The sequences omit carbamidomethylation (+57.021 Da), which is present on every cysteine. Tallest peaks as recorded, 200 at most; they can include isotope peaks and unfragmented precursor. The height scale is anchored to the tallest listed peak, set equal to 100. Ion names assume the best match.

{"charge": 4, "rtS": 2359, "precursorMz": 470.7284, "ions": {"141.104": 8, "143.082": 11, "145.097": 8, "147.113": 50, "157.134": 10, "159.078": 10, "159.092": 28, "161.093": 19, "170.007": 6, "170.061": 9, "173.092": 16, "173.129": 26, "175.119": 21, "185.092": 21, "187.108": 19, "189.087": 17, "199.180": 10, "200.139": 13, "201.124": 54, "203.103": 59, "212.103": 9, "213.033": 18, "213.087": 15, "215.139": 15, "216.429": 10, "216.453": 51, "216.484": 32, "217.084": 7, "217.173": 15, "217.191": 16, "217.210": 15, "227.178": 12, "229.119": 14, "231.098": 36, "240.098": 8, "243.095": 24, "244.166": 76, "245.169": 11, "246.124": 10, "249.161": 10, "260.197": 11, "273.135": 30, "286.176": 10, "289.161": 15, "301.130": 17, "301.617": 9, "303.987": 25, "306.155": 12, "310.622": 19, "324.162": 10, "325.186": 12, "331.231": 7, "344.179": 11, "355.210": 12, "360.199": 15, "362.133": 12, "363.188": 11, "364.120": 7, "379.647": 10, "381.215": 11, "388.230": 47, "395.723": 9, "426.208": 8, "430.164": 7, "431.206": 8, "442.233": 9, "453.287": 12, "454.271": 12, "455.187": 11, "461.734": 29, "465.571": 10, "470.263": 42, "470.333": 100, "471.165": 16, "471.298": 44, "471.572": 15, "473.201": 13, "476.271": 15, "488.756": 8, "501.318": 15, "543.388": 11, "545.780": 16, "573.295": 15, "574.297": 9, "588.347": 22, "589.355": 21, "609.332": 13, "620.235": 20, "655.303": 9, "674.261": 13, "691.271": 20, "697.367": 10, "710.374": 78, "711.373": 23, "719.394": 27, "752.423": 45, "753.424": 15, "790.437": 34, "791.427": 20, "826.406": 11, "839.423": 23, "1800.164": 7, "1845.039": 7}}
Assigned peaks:
147.113,y1 +K
355.210,y3 +HA
719.394,y7
360.199,y7(2+)
790.437,y8 +A
395.723,y8(2+)
488.756,y9(2+) +W
545.780,y10(2+) +N
473.201,b4
620.235,b5 +M(ox)
691.271,b6 +A
200.139,y2-H2O
201.124,y2-NH3
240.098,b2-NH3
455.187,b4-H2O
159.092,immonium W
Leading candidate: QQTDM(ox)AVNWAGGLHHAK
Estimated probability: 99%
Modifications: oxidation on M5
Formula: C80H122N26O25S
Monoisotopic mass: 1878.8795 Da
Mass error: +2.6 ppm
Cleavages seen: 9 of 16
Protein match: Histone deacetylase 2 (HDAC2, F1MFZ7)
Position in protein: 128-144
Organism: Bos taurus
Likely co-fragmented peptide: TSYILTDK, 2+, precursor 470.75. Ions: b2 189.087, y3 363.188, y4 476.271, y5 589.355, y6 752.423

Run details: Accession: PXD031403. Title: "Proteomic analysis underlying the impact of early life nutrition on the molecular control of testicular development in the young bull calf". The sample material stems from Bos taurus. Holstein bull calves were fed a high or moderate plane of nutrition for the first 12 weeks of life. Testes parenchyma proteomes were compared to see how early life nutrition affects testicular development. Experimental condition: material: testes parenchyma. Digestion was done with trypsin. MS instrument: Q Exactive | fragmentation: HCD.